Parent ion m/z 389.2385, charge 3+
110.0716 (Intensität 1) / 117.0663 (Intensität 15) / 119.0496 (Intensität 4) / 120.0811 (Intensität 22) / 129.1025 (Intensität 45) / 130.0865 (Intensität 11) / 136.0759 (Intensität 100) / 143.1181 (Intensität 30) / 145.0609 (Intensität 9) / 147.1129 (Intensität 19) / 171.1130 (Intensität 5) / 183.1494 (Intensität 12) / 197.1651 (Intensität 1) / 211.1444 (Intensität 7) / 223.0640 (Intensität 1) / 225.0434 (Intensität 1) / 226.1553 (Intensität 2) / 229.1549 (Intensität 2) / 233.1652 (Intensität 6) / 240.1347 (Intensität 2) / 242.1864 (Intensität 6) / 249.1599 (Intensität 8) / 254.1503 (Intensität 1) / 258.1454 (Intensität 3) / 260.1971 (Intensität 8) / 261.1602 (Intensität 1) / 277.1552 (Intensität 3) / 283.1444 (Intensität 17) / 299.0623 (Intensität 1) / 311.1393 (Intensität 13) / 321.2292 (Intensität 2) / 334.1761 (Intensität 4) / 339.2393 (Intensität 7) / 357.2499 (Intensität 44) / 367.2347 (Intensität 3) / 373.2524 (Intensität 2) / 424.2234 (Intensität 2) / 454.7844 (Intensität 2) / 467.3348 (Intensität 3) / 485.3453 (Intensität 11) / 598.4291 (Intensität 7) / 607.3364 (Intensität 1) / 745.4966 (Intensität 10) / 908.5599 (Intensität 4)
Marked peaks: imm. Y = 136.08 | y1-H2O+ = 129.10 | y3+ = 357.25 | internal-GL-CO = 143.12 | imm. F = 120.08 | y1+ = 147.11 | internal-YF-CO = 283.14 | a2+ = 117.07 | internal-YF = 311.14 | internal-PL-CO = 183.15 | y1-NH3+ = 130.09 | y4+ = 485.35 | y6+ = 745.50 | b2+ = 145.06 | internal-LY-CO = 249.16 | y2+ = 260.20 | y3-H2O+ = 339.24 | internal-PL = 211.14 | y5+ = 598.43 | internal-FI-CO = 233.17 | y2-H2O+ = 242.19 | internal-GL = 171.11 | y7+ = 908.56 | internal-GLY = 334.18 | y4-H2O+ = 467.33 | b3+ = 258.15 | internal-LY = 277.16 | y7++ = 454.78 | y6++ = 373.25 | internal-LYF = 424.22 | internal-KP = 226.16 | b3-H2O+ = 240.13 | internal-FI = 261.16
Suggested sequence: SGLYFIKPLK (prob. 0.99)
Modified residues: none
Formula: C58H92N12O13
Mass error: +2.6 ppm
Bonds covered: 8 of 9
Source protein: Fibrinogen gamma chain (FGG, F6W2Y1)
Species: Equus caballus
Peptide ends: one end was not made by the enzyme

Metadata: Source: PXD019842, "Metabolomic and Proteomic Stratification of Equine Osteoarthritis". The sample is from Equus caballus. Conditions of this sample: material: synovial fluid; extract: native (no depletion). Proteins were cut into peptides with trypsin. MS used: Q Exactive.